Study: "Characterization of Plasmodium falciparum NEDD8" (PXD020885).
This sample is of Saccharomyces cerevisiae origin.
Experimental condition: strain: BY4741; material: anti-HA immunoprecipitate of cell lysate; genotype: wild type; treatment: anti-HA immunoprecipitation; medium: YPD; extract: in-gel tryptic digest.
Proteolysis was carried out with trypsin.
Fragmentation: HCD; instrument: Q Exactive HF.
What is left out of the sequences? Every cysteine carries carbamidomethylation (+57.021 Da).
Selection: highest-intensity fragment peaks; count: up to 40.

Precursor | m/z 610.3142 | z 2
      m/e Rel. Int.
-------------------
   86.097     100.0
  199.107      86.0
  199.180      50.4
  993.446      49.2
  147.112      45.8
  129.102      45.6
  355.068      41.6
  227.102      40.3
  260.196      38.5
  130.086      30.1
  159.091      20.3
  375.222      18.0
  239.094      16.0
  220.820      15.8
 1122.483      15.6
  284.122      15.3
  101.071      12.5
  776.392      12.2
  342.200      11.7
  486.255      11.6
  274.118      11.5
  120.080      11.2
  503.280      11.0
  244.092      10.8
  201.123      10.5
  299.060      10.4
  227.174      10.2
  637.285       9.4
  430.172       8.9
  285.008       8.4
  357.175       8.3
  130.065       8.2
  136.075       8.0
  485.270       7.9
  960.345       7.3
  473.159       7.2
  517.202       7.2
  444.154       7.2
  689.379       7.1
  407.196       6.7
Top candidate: LIDLQTEMEK (secure)
PTMs: none | Matched intensity: 45% | Bond coverage: 5 of 9 | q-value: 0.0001 | Residues whose order the peaks leave open: L4-Q5, T6-E7, M8-E9
Fragment ions: 86.097 = immonium L/I; 101.071 = immonium Q; 129.102 = y1-H2O; 130.086 = y1-NH3; 147.112 = y1; 199.180 = a2; 227.174 = b2; 342.200 = b3; 357.175 = int. DLQ; 407.196 = y3; 637.285 = y5; 993.446 = y8